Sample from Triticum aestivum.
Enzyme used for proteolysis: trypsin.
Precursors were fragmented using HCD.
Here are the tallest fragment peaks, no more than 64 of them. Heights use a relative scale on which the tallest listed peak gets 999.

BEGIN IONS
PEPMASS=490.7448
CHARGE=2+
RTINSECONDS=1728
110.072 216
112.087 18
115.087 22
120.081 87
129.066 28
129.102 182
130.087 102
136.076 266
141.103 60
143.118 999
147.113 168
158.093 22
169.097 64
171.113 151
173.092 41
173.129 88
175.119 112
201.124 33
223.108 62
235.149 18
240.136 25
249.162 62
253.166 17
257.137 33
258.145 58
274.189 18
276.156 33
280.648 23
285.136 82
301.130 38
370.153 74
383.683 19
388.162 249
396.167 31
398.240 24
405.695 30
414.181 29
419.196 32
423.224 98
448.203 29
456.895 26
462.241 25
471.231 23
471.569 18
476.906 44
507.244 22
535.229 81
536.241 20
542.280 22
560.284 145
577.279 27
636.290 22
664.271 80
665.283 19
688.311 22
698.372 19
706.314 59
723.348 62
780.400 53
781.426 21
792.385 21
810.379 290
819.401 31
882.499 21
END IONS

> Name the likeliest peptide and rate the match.
1) AVSYHFEK (very strong, 99%)

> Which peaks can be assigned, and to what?
110.072: immonium H
120.081: immonium F
129.102: y1-H2O
130.087: y1-NH3
136.076: immonium Y
143.118: a2
147.113: y1
171.113: b2
240.136: b3-H2O
258.145: b3
276.156: y2
280.648: y4²⁺
285.136: HF internal
301.130: YH internal
370.153: SYH-H2O internal
388.162: SYH internal
396.167: HFE-H2O internal
405.695: y6²⁺
414.181: HFE internal
423.224: y3
535.229: SYHF internal
560.284: y4
706.314: y5-NH3
723.348: y5
810.379: y6